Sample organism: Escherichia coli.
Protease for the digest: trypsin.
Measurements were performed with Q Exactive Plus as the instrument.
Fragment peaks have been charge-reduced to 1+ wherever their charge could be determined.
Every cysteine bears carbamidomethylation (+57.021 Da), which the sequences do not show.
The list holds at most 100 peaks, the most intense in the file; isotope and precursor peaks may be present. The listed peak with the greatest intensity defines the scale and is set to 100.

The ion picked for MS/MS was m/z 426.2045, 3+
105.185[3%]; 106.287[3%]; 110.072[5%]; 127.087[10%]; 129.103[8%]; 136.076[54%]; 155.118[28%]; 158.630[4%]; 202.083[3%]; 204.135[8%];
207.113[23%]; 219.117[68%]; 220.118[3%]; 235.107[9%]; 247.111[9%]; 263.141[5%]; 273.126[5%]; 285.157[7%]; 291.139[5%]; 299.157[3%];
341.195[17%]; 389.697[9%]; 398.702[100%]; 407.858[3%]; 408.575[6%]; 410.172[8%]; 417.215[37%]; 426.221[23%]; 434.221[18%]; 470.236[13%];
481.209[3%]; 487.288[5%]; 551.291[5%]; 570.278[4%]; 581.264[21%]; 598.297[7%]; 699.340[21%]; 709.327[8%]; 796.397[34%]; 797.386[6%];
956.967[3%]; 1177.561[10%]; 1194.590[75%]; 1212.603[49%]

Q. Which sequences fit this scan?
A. M[Oxidation]VYAPTQEHGK
Posterior probability: 99%

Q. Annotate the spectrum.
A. 398.702: y7²⁺, 219.117: a2, 136.076: Y immonium, 417.215: b4-CH4SO, 796.397: y7, 207.113: internal YA-CO, 699.340: y6, 581.264: y5-NH3, 434.221: y8²⁺, 341.195: y3, 470.236: y4, 389.697: y7-H2O²⁺, 247.111: b2, 235.107: internal YA, 204.135: y2, 410.172: b3, 129.103: y1-H2O, 598.297: y5, 263.141: internal VY, 110.072: H immonium, 291.139: y5-NH3²⁺, 481.209: b4, 220.118: a2 13C